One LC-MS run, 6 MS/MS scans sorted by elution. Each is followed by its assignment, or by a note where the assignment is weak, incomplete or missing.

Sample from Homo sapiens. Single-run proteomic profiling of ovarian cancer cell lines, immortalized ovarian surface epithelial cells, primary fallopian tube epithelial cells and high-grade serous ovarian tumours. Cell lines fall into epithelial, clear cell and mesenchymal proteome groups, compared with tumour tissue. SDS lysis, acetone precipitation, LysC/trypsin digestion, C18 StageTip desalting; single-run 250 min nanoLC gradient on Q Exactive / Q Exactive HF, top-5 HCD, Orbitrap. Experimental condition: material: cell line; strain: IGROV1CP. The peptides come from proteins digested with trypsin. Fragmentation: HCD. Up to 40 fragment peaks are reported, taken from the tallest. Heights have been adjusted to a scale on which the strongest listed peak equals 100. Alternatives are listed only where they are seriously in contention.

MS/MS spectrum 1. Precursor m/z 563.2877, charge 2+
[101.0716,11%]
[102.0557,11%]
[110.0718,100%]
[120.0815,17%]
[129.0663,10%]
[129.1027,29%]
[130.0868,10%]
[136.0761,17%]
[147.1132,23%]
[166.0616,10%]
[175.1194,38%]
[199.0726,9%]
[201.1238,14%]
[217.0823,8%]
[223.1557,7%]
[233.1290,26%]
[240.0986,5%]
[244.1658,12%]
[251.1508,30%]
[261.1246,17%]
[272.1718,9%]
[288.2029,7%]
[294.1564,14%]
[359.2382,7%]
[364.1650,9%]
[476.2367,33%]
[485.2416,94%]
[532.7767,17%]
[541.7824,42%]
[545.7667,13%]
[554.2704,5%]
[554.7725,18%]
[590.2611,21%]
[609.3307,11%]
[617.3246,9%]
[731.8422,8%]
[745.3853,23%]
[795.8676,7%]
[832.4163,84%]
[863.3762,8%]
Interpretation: [Carbamyl]-IHSQEEALR 99%
Taxon: Homo sapiens
Assigned peaks: 101.0716: imm. Q, 102.0557: imm. E, 110.0718: imm. H, 129.1027: a1, 175.1194: y1, 288.2029: y2, 294.1564: b2, 359.2382: y3, 485.2416: y8++, 554.7725: precursor-NH3++, 617.3246: y5, 745.3853: y6, 832.4163: y7

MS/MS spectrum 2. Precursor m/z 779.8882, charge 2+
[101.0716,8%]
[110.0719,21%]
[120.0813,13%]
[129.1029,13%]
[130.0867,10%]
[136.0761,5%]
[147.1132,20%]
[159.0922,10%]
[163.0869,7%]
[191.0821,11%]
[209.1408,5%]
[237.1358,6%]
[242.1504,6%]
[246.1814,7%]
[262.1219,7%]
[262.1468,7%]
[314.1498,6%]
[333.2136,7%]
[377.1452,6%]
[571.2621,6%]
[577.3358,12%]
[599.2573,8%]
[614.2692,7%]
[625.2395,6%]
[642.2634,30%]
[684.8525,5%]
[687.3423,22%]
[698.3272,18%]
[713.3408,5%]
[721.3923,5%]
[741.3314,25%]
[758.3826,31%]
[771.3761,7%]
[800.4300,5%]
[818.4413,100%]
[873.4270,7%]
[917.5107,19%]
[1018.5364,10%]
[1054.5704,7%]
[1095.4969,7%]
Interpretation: [Carbamyl]-FADQHVPGSPFSVK 99%
Taxon: Homo sapiens
Assigned peaks: 101.0716: imm. Q, 110.0719: imm. H, 120.0813: imm. F, 129.1029: y1-H2O, 130.0867: y1-NH3, 147.1132: y1, 163.0869: a1, 191.0821: b1, 209.1408: int HV-CO, 237.1358: int HV, 246.1814: y2, 262.1219: b2, 333.2136: y3, 377.1452: b3, 577.3358: y5, 614.2692: a5, 625.2395: b5-NH3, 642.2634: b5, 684.8525: y13++, 698.3272: b13-NH3++, 713.3408: a6, 721.3923: y7, 741.3314: b6, 771.3761: precursor-NH3++, 800.4300: y8-H2O, 818.4413: y8, 917.5107: y9, 1054.5704: y10

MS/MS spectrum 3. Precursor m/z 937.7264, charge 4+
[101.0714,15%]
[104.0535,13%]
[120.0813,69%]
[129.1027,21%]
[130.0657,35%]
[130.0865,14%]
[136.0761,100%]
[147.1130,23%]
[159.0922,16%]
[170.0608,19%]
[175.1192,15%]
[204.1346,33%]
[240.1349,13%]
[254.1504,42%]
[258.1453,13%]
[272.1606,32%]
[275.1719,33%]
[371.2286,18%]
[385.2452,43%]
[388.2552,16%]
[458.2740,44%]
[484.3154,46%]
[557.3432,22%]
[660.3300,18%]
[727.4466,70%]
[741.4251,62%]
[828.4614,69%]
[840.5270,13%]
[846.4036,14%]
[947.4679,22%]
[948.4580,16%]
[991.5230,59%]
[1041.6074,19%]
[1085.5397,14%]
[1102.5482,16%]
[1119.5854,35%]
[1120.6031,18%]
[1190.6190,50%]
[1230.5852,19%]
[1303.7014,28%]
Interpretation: ASLLVSNQN[Deamidated]GNMYTSSVYGSLASVLAQYSPQQLAGK 50%; else ASLLVSNQNGNMYTSSVYGSLASVLAQYSPQQLAGK isolated at M+1 15%; else ASLLVSN[Deamidated]QNGNMYTSSVYGSLASVLAQYSPQQLAGK 10%; else ASLLVSNQNGN[Deamidated]MYTSSVYGSLASVLAQYSPQQLAGK 5%
Taxon: Homo sapiens
Assigned peaks for the first candidate: 101.0714: imm. Q, 104.0535: imm. M, 129.1027: y1-H2O, 130.0865: y1-NH3, 136.0761: imm. Y, 147.1130: y1, 204.1346: y2, 254.1504: b3-H2O, 258.1453: y3-NH3, 272.1606: b3, 275.1719: y3, 371.2286: y4-NH3, 385.2452: b4, 388.2552: y4, 484.3154: b5, 741.4251: y7, 828.4614: y8, 991.5230: y9, 1102.5482: y10-NH3, 1119.5854: y10, 1190.6190: y11, 1230.5852: b12, 1303.7014: y12

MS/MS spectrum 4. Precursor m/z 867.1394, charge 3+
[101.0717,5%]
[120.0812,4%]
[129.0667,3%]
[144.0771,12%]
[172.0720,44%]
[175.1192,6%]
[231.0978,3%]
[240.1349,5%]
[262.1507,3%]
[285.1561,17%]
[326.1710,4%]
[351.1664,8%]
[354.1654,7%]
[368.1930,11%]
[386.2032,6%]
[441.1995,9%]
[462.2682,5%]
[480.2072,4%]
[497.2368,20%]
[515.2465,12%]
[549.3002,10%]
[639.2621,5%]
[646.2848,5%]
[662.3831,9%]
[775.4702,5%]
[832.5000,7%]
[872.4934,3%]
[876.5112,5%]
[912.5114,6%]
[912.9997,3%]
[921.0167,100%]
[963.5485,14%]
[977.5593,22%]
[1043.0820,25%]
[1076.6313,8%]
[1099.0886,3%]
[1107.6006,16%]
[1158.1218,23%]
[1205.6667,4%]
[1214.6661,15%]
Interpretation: [Carbamyl]-QLTEMLPSILNQLGADSLTSLRR 90%
Taxon: Homo sapiens
Assigned peaks: 101.0717: imm. Q, 129.0667: int GA, 144.0771: a1, 172.0720: b1, 175.1192: y1, 231.0978: int TE, 285.1561: b2, 368.1930: b3-H2O, 386.2032: b3, 497.2368: b4-H2O, 515.2465: b4, 646.2848: b5, 832.5000: y7, 872.4934: y16++, 912.5114: y17-NH3++, 921.0167: y17++, 977.5593: y18++, 1043.0820: y19++, 1099.0886: y20-NH3++, 1107.6006: y20++, 1158.1218: y21++, 1205.6667: y22-H2O++, 1214.6661: y22++

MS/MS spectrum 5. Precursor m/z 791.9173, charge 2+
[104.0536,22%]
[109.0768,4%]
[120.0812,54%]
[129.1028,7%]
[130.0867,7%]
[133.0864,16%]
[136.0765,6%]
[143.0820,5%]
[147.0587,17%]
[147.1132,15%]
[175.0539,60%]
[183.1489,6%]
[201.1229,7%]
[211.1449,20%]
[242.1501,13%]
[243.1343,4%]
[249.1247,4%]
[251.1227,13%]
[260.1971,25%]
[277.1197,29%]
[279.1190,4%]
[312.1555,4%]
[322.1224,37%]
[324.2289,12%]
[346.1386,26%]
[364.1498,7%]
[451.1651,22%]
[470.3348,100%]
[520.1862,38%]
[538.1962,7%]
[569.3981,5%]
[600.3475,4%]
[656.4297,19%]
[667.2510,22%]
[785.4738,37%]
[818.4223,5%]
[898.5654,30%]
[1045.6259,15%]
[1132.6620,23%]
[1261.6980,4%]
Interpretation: [Carbamyl]-MFESFIESVPLLK 99%
Taxon: Homo sapiens
Assigned peaks: 104.0536: imm. M, 120.0812: imm. F, 129.1028: y1-H2O, 130.0867: y1-NH3, 147.0587: a1, 147.1132: y1, 175.0539: b1, 183.1489: int PL-CO, 211.1449: int PL, 243.1343: int IE, 249.1247: int FE-CO, 260.1971: y2, 277.1197: int FE, 322.1224: b2, 324.2289: int PLL, 346.1386: int FES-H2O, 364.1498: int FES, 451.1651: b3, 470.3348: y4, 520.1862: b4-H2O, 538.1962: b4, 569.3981: y5, 656.4297: y6, 667.2510: b5-H2O, 785.4738: y7, 898.5654: y8, 1045.6259: y9, 1132.6620: y10, 1261.6980: y11

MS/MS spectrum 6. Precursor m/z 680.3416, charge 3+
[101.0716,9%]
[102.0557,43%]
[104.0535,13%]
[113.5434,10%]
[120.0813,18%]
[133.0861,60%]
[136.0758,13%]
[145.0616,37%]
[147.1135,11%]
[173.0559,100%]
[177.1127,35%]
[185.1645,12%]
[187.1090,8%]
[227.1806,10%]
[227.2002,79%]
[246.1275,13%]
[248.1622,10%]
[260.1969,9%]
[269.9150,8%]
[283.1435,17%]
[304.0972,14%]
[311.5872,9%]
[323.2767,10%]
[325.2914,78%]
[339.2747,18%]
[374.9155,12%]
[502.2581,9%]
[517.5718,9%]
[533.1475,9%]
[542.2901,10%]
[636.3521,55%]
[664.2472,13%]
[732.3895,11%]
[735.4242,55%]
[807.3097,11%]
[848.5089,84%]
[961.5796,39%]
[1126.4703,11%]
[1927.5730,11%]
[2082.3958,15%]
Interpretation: [Carbamyl]-EMSC[Carbamidomethyl]IAEDVIIVTSSLTK 99%
Taxon: Homo sapiens
Assigned peaks: 102.0557: imm. E, 104.0535: imm. M, 145.0616: a1, 147.1135: y1, 173.0559: b1, 248.1622: y2, 304.0972: b2, 533.1475: b4-H2O, 636.3521: y6, 664.2472: b5, 735.4242: y7, 848.5089: y8, 961.5796: y9